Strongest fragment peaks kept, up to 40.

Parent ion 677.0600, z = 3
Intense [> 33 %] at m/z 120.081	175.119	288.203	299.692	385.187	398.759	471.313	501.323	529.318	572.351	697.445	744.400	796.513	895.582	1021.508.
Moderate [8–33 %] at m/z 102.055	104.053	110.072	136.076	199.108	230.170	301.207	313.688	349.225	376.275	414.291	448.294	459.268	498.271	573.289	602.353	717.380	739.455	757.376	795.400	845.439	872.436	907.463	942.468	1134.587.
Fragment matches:
136.076,imm Y
175.119,y1
230.170,intact tag
459.268,y4
501.323,b3
572.351,y5
697.445,b5
744.400,y7
796.513,b6
895.582,b7
907.463,y8
1021.508,y9
1134.587,y10
Interpretation: (tmt)-TGIPVVVLNYGDLGVQR, probability 99%
Chemical formula: C89[13C]4H154N23[15N]O26
Precursor mass error: +0.5 ppm
Explained intensity: 44%
Cleavages seen: 10 of 16
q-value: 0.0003
Residues whose order the peaks leave open: T1-I3, P4-V5, G11-D12, G14-Q16

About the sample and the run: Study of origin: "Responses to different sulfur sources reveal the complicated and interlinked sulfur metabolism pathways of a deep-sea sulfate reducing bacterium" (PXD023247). Organism of origin: Oceanidesulfovibrio marinus. Conditions of this sample: run type: fraction series; strain: CS1; material: cells. Proteolysis was carried out with trypsin. Acquisition details: instrument Q Exactive Plus, fragmentation HCD.